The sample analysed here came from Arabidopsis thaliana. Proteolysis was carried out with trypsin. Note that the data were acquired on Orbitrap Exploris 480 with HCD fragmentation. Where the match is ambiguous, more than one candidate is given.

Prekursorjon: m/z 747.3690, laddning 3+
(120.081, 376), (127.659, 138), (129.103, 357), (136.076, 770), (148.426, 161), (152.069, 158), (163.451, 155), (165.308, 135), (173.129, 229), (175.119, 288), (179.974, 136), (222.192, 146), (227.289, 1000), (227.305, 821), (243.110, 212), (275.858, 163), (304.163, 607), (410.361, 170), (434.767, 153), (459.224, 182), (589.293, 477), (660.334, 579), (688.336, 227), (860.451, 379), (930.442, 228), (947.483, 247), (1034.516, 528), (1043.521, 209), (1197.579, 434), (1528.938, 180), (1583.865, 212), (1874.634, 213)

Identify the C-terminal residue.
Arginine, written R.

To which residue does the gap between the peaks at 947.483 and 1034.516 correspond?
The distance between the peaks is 87.033, which fits the residue mass of serine (S), 87.032.

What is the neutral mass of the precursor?
(m/z − 1.00728) × 3 = 2239.085 Da.

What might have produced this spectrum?
#1 AKEDMLNQLYSSISAIGN(deam)ER, 0.98

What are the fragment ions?
imm(Y) at 136.076, y1 at 175.119, int NQ at 243.110, y2 at 304.163, y5 at 589.293, y6 at 660.334, b6 at 688.336, y8 at 860.451, b8 at 930.442, y9 at 947.483, y10 at 1034.516, b9 at 1043.521, y11 at 1197.579